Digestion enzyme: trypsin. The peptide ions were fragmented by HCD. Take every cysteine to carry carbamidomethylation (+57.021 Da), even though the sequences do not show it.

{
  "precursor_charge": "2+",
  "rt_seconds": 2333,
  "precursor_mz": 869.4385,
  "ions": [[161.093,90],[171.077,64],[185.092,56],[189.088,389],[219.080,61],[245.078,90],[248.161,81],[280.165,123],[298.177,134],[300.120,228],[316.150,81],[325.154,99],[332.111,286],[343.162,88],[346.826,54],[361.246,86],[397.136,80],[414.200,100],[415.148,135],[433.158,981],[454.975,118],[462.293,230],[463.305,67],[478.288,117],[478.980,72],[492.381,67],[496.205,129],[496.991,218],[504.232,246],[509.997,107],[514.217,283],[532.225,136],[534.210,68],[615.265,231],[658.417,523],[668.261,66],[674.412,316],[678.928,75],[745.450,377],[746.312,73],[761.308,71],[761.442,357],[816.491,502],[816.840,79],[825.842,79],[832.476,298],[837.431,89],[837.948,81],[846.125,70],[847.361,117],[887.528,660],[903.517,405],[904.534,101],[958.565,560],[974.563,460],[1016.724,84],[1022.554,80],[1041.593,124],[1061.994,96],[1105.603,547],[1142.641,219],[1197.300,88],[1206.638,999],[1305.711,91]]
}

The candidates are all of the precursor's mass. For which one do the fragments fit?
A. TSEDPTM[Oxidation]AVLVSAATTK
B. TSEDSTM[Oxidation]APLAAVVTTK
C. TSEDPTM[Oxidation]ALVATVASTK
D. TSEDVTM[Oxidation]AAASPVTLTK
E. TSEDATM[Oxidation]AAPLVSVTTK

Option D. Matched fragment ions of the b and y series: 4 for A, 4 for B, 4 for C, 14 for D and 4 for E.

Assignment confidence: 99%
Matched peaks: [(161.093, "a2"), (171.077, "b2-18"), (185.092, "SP internal"), (189.088, "b2"), (219.080, "M[Oxidation]A internal"), (245.078, "ED internal"), (248.161, "y2"), (280.165, "PVT-18 internal"), (298.177, "PVT internal"), (300.120, "b3-18"), (316.150, "DVT internal"), (332.111, "SED internal"), (361.246, "y3"), (415.148, "b4-18"), (433.158, "b4"), (462.293, "y4"), (504.232, "a5"), (514.217, "b5-18"), (532.225, "b5"), (615.265, "b6-18"), (658.417, "y6"), (745.450, "y7"), (816.491, "y8"), (837.431, "precursor-64(2+)"), (887.528, "y9"), (958.565, "y10"), (1041.593, "y11-64"), (1105.603, "y11"), (1142.641, "y12-64"), (1206.638, "y12"), (1305.711, "y13")]